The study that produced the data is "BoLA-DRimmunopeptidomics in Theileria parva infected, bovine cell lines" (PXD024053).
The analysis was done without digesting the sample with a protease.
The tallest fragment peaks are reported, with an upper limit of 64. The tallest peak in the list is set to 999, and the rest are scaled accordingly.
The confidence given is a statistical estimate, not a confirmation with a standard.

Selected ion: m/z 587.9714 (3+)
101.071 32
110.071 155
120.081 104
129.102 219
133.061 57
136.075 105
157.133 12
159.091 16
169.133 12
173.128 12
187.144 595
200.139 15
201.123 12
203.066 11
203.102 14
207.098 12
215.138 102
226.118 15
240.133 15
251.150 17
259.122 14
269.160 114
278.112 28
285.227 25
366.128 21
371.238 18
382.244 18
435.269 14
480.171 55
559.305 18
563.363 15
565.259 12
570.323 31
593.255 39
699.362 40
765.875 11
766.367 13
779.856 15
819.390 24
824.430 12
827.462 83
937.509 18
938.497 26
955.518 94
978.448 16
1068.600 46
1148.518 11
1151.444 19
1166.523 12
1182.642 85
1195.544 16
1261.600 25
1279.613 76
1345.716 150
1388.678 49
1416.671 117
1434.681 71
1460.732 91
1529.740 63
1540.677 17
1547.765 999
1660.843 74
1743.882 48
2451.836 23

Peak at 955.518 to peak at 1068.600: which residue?
Peak-to-peak difference 113.082; matches leucine or isoleucine (L/I), residue mass 113.084.

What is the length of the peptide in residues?
The peptide has 15 residues.

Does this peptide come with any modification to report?
No, none to report.

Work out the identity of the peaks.
ion	m/z
y2 +HL	269.160
y3 +L	382.244
y5 +ST	570.323
y6 +E	699.362
y7 +K	827.462
y8 +Q	955.518
y9 +I	1068.600
y10 +N	1182.642
y11 +Y	1345.716
y12 +D	1460.732
y13 +S	1547.765
y14 +L	1660.843
b2 +TL	215.138
b11	1279.613
y2-18	251.150
y8-18	937.509
y8-17	938.497
y13-17^2	765.875
b11-18	1261.600
a2	187.144
int LS-28	173.128
int LS	201.123
int SD	203.066
int YN	278.112
int SDY	366.128
int SDYN	480.171
immonium Q	101.071
immonium H	110.071
immonium Y	136.075

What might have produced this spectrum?
1. TLSDYNIQKESTLHL | 0.99

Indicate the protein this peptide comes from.
Ubiquitin-ribosomal protein eL40 fusion protein (UBA52, P63048), residues 55 to 69; number of other genes with the same peptide: 4.

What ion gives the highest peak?
The peak at m/z 1547.765 comes from y13, that is, the last 13 residues (SDYNIQKESTLHL), charge 1+.

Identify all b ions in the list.
b2 and b11.

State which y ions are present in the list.
y2, y3, y5, y6, y7, y8, y9, y10, y11, y12, y13 and y14.